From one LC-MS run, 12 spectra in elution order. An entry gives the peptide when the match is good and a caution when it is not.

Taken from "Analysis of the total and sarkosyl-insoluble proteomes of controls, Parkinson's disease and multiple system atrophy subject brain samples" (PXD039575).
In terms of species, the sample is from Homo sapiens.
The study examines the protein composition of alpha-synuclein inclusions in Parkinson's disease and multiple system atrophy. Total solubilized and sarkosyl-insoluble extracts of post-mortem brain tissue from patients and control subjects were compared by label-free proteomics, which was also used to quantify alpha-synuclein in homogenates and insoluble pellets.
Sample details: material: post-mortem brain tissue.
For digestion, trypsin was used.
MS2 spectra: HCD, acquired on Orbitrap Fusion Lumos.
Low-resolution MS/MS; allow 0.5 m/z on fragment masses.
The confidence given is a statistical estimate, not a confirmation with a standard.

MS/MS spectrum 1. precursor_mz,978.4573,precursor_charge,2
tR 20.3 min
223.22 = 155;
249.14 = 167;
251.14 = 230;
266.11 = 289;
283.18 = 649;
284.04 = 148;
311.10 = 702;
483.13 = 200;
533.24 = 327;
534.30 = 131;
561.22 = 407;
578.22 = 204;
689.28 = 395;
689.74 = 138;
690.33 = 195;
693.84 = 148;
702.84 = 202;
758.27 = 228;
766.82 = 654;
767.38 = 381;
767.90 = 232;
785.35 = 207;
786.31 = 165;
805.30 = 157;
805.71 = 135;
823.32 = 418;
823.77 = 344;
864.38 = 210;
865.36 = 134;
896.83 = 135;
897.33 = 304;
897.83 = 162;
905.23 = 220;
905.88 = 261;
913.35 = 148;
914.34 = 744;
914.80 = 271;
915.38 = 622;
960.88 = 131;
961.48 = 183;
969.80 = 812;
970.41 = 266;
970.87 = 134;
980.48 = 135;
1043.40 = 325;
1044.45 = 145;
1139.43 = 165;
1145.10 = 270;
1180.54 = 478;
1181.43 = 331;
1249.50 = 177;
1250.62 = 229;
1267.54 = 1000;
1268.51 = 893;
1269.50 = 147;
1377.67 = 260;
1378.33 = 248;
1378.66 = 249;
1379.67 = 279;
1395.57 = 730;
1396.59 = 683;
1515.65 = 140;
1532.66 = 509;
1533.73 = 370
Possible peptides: {"YFLHQSHEEREH(+15.99)AEK": "likely, 75%", "something else": "long shot, 25%"}
Precursor neutral mass: 1954.900 Da
Peaks accounted for: {"a2": 283.18, "b2": 311.10, "y4-NH3": 483.13, "a4": 533.24, "b4": 561.22, "b5": 689.28, "b6-H2O": 758.27, "y12(2+)": 766.82, "y6": 785.35, "b12(2+)": 805.30, "y13(2+)": 823.32, "y14(2+) or y7-NH3": 897.33, "b7": 913.35, "y7": 914.34, "precursor-H2O(2+)": 969.80, "y8": 1043.40, "y8 13C": 1044.45, "y9": 1180.54, "y9 13C": 1181.43, "y10-H2O": 1249.50, "y10": 1267.54, "y10 13C": 1268.51, "y11": 1395.57, "y11 13C": 1396.59, "y12-NH3": 1515.65, "y12": 1532.66, "y12 13C": 1533.73}

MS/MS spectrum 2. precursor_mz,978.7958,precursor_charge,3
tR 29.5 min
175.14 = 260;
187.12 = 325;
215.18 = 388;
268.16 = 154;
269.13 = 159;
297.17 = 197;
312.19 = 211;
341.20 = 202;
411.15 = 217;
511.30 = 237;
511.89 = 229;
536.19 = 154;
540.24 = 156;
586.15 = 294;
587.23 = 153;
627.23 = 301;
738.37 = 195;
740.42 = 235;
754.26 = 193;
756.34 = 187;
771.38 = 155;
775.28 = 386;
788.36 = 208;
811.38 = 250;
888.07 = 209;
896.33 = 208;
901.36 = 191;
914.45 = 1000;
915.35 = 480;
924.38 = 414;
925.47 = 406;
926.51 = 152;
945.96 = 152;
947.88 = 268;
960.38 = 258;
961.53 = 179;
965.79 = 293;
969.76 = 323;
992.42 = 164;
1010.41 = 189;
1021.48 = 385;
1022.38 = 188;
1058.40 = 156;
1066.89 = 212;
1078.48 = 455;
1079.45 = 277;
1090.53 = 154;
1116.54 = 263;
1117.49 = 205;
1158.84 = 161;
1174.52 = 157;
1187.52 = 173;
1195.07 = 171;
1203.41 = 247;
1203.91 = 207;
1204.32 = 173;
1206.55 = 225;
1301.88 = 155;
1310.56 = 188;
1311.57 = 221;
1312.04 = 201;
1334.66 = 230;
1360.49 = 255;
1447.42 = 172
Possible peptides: {"LTVSQGNTSVQQDKSDESDSSLSEVHR picked at isotope +1": "very likely, 95%"}
Mods: none; Share of listed intensity explained: 37%; Precursor neutral mass: 2933.366 Da (M+1 peak)
Peaks accounted for: {"y1": 175.14, "a2": 187.12, "b2": 215.18, "y2": 312.19, "y3": 411.15, "b5-H2O": 511.30, "y4": 540.24, "y5": 627.23, "y6": 740.42, "y14(2+)": 788.36, "y8": 914.45, "y8 13C": 915.35, "b19(2+)": 1010.41, "y19(2+)": 1066.89, "y10": 1116.54, "y21(2+)": 1174.52, "y22(2+)": 1203.41, "y24(2+)": 1310.56, "b25(2+)": 1311.57, "y12 or y25(2+)": 1360.49}

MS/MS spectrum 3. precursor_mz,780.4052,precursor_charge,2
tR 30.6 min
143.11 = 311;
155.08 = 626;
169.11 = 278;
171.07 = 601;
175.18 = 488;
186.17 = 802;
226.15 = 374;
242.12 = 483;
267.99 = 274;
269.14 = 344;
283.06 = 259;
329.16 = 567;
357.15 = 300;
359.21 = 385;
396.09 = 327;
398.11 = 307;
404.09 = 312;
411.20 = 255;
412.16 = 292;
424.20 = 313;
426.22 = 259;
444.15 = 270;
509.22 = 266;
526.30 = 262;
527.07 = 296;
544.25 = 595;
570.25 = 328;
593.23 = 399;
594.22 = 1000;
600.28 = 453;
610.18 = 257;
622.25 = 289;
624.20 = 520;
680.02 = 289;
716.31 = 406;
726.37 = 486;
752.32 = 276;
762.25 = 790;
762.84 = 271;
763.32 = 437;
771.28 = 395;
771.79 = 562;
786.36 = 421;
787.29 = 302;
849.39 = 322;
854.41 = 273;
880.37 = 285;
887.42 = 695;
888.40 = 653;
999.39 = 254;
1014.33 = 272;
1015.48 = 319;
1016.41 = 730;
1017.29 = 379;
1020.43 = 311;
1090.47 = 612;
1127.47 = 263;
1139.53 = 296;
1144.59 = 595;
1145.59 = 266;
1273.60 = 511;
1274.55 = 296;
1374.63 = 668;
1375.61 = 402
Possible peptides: {"GKTEQQ(+0.98)TADQLLAR": "toss-up, 60%", "GKTEQQTADQ(+0.98)LLAR": "long shot, 20%", "something else": "long shot, 20%"}
Too few site-determining ions to place the modification firmly.
Precursor neutral mass: 1558.796 Da
Peaks accounted for, assuming the first: {"b2-NH3": 169.11, "y1": 175.18, "b2": 186.17, "b3-H2O": 269.14, "y3": 359.21, "b4-H2O": 398.11, "y8(2+)": 444.15, "y9(2+)": 509.22, "b5-H2O": 526.30, "b5-NH3": 527.07, "b5": 544.25, "y5": 600.28, "y13(2+)": 752.32, "precursor-H2O(2+)": 771.28, "y7": 786.36, "y8": 887.42, "y9-NH3": 999.39, "y9": 1016.41, "y9 13C": 1017.29, "y10-NH3": 1127.47, "y10": 1144.59, "y10 13C": 1145.59, "y11": 1273.60, "y11 13C": 1274.55, "y12": 1374.63, "y12 13C": 1375.61}

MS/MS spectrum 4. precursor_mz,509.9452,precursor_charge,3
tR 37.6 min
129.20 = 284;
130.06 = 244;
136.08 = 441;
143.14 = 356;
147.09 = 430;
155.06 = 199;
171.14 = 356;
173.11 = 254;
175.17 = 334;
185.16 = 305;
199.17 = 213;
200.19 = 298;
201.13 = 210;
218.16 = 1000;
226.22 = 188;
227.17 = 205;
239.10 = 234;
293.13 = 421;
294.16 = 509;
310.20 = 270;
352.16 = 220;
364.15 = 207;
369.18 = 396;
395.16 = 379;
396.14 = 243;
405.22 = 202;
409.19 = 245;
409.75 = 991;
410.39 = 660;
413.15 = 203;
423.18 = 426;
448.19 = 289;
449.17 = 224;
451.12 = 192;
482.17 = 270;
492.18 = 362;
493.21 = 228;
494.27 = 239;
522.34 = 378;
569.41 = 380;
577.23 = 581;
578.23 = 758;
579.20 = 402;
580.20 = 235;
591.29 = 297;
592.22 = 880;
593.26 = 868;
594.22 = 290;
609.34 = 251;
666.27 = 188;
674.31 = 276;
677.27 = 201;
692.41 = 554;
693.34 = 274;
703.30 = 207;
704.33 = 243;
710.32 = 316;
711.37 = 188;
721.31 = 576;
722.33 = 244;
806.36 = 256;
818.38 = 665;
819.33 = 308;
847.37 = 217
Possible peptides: {"VATHLSTPQGLQ(+0.98)FK": "near certain, 98%"}
Mods: deamidation on Q12; Precursor error: +2.9 ppm; Share of listed intensity explained: 38%; Precursor neutral mass: 1526.814 Da
Peaks accounted for: {"a2": 143.14, "y1": 147.09, "b2": 171.14, "y2": 294.16, "y3-H2O": 405.22, "b4": 409.19, "y7(2+)": 409.75, "y3": 423.18, "a5": 494.27, "b5": 522.34, "b6-H2O": 591.29, "y5": 593.26, "y5 13C": 594.22, "b6": 609.34, "y6-H2O": 703.30, "y6-NH3": 704.33, "b7": 710.32, "b7 13C": 711.37, "y6": 721.31, "y6 13C": 722.33, "y7": 818.38, "y7 13C": 819.33}

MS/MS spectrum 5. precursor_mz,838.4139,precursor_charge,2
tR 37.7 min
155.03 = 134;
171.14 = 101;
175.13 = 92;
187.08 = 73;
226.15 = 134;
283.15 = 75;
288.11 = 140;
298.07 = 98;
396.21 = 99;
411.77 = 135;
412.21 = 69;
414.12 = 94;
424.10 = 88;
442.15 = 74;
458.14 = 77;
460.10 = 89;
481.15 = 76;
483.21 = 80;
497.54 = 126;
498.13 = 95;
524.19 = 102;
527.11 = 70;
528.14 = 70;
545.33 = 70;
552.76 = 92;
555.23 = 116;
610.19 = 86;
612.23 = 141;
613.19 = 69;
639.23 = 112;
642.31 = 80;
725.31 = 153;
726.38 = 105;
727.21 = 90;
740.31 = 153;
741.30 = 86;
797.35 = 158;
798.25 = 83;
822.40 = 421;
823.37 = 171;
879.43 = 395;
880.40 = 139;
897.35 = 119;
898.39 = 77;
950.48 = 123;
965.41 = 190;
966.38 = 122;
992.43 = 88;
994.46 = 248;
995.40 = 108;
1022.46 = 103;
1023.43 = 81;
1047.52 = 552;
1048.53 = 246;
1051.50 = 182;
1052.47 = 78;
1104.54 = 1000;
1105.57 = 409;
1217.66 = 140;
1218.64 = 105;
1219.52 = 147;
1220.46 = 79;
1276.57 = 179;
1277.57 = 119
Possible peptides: unidentified
Precursor neutral mass: 1674.813 Da

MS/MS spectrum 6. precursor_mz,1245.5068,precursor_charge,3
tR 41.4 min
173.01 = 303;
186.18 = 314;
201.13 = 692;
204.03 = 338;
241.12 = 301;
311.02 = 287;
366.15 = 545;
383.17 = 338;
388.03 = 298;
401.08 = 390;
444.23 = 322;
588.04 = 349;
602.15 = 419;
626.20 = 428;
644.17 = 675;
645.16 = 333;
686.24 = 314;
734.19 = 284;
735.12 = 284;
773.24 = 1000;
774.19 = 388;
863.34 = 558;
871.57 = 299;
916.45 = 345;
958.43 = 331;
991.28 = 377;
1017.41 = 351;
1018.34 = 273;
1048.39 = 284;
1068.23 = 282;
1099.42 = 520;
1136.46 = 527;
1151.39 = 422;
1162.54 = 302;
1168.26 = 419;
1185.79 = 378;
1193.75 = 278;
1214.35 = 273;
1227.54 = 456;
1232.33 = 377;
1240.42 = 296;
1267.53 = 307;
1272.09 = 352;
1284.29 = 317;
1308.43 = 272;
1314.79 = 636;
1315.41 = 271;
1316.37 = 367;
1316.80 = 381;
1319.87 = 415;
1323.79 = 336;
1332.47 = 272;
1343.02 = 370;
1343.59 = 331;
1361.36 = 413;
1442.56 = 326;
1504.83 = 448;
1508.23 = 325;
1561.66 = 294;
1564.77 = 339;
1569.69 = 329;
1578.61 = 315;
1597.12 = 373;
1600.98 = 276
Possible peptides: none found
Precursor neutral mass: 3733.499 Da

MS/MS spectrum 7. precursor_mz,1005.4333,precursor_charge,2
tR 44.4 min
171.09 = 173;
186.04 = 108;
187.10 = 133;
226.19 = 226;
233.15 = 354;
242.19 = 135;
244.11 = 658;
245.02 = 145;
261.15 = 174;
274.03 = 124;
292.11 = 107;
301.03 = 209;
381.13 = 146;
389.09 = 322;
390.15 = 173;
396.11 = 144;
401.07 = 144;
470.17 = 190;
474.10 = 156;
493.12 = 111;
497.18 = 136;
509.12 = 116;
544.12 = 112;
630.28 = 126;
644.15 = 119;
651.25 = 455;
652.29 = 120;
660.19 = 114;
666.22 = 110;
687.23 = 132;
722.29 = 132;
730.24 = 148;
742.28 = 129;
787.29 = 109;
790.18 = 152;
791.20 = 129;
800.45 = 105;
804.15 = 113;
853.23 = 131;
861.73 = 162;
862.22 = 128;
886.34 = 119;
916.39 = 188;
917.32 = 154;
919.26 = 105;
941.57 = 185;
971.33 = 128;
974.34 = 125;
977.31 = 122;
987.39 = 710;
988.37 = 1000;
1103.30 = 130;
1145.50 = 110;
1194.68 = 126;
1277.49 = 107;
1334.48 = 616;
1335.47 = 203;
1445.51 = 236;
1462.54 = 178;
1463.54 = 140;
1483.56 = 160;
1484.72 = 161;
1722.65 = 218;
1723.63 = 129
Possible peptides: {"WTPYQGC(+57.02)EALC(+71.04)C(+57.02)PEPK": "likely, 75%", "something else": "long shot, 25%"}
Precursor neutral mass: 2008.852 Da
Peaks accounted for: {"y2": 244.11, "y4": 470.17, "y5": 630.28, "y6-NH3": 787.29, "y6": 804.15, "y14(2+)": 861.73, "y7": 917.32, "y8-NH3": 971.33, "y8": 988.37, "y10": 1277.49, "y11": 1334.48, "y11 13C": 1335.47, "y12-NH3": 1445.51, "y12": 1462.54, "y12 13C": 1463.54, "y14": 1722.65, "y14 13C": 1723.63}

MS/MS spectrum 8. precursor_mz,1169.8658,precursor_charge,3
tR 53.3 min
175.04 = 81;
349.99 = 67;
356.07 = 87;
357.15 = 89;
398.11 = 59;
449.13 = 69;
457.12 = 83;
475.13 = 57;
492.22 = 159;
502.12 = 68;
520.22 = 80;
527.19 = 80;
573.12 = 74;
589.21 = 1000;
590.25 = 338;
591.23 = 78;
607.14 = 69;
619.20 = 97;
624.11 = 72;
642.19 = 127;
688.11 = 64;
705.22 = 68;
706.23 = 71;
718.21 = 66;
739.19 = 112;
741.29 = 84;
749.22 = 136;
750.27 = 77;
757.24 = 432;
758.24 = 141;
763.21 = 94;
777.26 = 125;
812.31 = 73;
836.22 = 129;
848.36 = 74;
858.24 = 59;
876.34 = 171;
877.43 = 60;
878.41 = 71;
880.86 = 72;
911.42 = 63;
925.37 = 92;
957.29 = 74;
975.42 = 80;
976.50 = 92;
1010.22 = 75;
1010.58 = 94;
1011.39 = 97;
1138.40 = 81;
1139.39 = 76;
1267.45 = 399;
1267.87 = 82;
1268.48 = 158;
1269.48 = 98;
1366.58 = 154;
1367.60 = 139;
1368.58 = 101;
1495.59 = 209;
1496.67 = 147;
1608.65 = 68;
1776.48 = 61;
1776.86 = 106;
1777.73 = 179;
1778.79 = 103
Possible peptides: {"VSGISM(+15.99)DVAVPEETGQDPALEVEQC(+71.04)SC(+57.02)PPGYR": "likely, 75%", "something else": "long shot, 25%"}
Precursor neutral mass: 3506.576 Da
Peaks accounted for: {"y1": 175.04, "b4": 357.15, "y4-NH3": 475.13, "y4": 492.22, "y5": 589.21, "y5 13C": 590.25, "b6": 591.23, "b7": 706.23, "y6": 749.22, "y6 13C": 750.27, "a8": 777.26, "y7": 836.22, "a9": 848.36, "b9": 876.34, "b9 13C": 877.43, "b10": 975.42, "y17(2+)": 1010.58, "y9": 1138.40, "y10": 1267.45, "y11": 1366.58, "y11 13C": 1367.60, "y12": 1495.59, "y12 13C": 1496.67, "y13": 1608.65, "y15": 1776.86}

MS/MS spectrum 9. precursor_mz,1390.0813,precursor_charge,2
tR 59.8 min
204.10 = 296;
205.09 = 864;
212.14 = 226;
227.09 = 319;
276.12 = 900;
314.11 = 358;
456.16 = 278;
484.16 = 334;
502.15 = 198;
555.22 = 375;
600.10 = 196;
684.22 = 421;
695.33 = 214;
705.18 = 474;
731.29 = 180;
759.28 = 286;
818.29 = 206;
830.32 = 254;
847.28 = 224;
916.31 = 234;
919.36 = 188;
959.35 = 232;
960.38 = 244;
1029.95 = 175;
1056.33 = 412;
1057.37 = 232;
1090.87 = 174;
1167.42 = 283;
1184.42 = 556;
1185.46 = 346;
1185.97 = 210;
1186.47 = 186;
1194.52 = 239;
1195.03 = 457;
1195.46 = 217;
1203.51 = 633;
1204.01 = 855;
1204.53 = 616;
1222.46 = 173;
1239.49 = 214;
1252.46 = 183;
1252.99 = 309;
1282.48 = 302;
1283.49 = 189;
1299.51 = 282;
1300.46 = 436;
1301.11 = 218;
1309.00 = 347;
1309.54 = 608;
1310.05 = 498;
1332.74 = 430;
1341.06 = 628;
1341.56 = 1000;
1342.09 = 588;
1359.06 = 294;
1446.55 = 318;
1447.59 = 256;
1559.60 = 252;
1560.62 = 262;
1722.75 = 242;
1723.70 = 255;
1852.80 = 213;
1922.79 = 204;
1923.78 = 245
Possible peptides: {"M(+15.99)GAPESGLAEYLFDKHTLGDS(+79.97)DNES": "toss-up, 60%", "M(+15.99)GAPESGLAEYLFDKHTLGDSDNES(+79.97)": "long shot, 20%", "M(+15.99)GAPESGLAEYLFDKHT(+79.97)LGDSDNES": "long shot, 15%"}
Too few site-determining ions to place the modification firmly.
Precursor neutral mass: 2778.148 Da
Peaks accounted for, assuming the first: {"b2": 205.09, "b3": 276.12, "b5-H2O": 484.16, "b5": 502.15, "y7-H3PO4": 705.18, "a8": 731.29, "b8": 759.28, "y8-H3PO4": 818.29, "b9": 830.32, "y8": 916.31, "y9-H3PO4": 919.36, "b10": 959.35, "y10-H3PO4": 1056.33, "y10-H3PO4 13C": 1057.37, "b22-H3PO4(2+)": 1167.42, "y11-H3PO4": 1184.42, "y11-H3PO4 13C": 1185.46, "y22-H3PO4(2+)": 1203.51, "y21(2+)": 1204.01, "y22(2+)": 1252.99, "y11": 1282.48, "y11 13C": 1283.49, "y12-H3PO4": 1299.51, "precursor-H3PO4(2+)": 1341.56, "y13-H3PO4": 1446.55, "y13-H3PO4 13C": 1447.59, "y14-H3PO4": 1559.60, "y14-H3PO4 13C": 1560.62, "y15-H3PO4": 1722.75, "y15-H3PO4 13C": 1723.70, "y17-H3PO4": 1922.79, "y17-H3PO4 13C": 1923.78}

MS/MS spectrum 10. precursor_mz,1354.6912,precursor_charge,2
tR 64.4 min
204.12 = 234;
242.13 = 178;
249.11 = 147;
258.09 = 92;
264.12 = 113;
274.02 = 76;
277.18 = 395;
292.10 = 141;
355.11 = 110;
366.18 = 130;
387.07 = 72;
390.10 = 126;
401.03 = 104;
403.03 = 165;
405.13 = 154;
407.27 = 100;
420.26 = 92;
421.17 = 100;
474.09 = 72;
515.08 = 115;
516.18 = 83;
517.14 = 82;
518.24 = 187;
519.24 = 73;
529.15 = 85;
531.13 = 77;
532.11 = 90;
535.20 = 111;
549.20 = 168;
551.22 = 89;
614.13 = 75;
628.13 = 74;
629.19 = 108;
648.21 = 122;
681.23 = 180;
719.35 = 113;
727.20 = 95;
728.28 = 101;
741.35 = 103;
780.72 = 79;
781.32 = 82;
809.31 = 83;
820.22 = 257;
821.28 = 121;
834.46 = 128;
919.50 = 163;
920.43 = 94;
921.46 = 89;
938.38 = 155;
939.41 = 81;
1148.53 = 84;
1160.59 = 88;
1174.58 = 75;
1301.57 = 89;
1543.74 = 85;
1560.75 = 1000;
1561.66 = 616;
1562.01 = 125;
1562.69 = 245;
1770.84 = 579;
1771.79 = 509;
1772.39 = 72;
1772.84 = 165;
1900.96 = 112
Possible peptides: {"YLLQYQEPIPC(+57.02)EQLVTALC(+71.04)DIK": "toss-up, 40%", "something else": "toss-up, 60%"}
Precursor neutral mass: 2707.368 Da
Peaks accounted for: {"y2-H2O": 242.13, "a2": 249.11, "b2": 277.18, "b3": 390.10, "b4": 518.24, "b4 13C": 519.24, "y4-H2O": 531.13, "y4-NH3": 532.11, "y4": 549.20, "b5": 681.23, "y13(2+)": 780.72, "a6": 781.32, "b6": 809.31, "y7": 834.46, "b7": 938.38, "b7 13C": 939.41, "b9": 1148.53, "y10": 1174.58, "y13-NH3": 1543.74, "y13": 1560.75, "y13 13C": 1561.66, "y15": 1770.84, "y15 13C": 1771.79}

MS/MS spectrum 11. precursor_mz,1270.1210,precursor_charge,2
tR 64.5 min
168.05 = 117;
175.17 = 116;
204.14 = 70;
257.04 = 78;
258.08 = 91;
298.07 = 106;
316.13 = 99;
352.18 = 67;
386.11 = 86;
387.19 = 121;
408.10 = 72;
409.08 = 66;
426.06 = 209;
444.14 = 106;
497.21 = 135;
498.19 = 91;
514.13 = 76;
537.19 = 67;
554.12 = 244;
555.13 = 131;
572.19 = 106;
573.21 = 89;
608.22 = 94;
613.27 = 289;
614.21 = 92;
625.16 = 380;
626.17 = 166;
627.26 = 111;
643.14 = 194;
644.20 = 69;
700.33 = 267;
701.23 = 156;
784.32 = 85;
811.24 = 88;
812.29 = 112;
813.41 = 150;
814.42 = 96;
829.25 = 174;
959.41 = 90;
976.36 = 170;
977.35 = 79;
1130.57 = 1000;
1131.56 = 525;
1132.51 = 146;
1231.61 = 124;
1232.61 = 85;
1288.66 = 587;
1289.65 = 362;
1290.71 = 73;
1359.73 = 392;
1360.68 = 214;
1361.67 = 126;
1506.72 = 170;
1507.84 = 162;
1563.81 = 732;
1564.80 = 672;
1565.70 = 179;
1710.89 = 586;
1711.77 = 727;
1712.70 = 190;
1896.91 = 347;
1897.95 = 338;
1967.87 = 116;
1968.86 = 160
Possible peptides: {"EGEQQAWFGFAGTPGYLSPEVLR": "near certain, 99%"}
Mods: none; Precursor error: +3.7 ppm; Share of listed intensity explained: 82%; Precursor neutral mass: 2538.227 Da; Termini: one end was not made by the enzyme
Peaks accounted for: {"y1": 175.17, "b3-H2O": 298.07, "b3": 316.13, "y3": 387.19, "b4-H2O": 426.06, "b4": 444.14, "b5-H2O": 554.12, "b5": 572.19, "y5": 613.27, "y5 13C": 614.21, "b6-H2O": 625.16, "b6": 643.14, "b6 13C": 644.20, "y6": 700.33, "y6 13C": 701.23, "b7-H2O": 811.24, "b7-NH3": 812.29, "y7": 813.41, "y7 13C": 814.42, "b7": 829.25, "b8-NH3 or y8-NH3": 959.41, "b8": 976.36, "b8 13C": 977.35, "y10": 1130.57, "y10 13C": 1131.56, "y11": 1231.61, "y11 13C": 1232.61, "y12": 1288.66, "y12 13C": 1289.65, "y13": 1359.73, "y13 13C": 1360.68, "y14": 1506.72, "y14 13C": 1507.84, "y15": 1563.81, "y15 13C": 1564.80, "y16": 1710.89, "y16 13C": 1711.77, "y17": 1896.91, "y17 13C": 1897.95, "y18": 1967.87, "y18 13C": 1968.86}

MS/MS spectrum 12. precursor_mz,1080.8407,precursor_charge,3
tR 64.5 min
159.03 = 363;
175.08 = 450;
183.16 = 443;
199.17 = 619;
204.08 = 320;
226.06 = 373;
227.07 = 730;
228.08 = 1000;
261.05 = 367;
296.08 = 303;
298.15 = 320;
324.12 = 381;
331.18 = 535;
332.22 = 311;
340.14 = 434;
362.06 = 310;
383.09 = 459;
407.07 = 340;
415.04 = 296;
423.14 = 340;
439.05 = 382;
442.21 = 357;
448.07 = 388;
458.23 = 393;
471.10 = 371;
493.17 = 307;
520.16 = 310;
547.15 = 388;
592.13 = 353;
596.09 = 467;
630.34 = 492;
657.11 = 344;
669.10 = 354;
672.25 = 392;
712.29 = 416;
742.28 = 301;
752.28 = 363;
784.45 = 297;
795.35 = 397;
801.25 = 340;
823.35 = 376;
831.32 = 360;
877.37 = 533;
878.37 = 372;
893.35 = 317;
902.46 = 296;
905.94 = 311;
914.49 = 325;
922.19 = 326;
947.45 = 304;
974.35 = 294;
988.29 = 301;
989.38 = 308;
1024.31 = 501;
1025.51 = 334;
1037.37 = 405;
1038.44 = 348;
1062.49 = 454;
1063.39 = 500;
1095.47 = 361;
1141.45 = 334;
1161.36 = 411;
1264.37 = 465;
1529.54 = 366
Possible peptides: unassigned
Precursor neutral mass: 3239.500 Da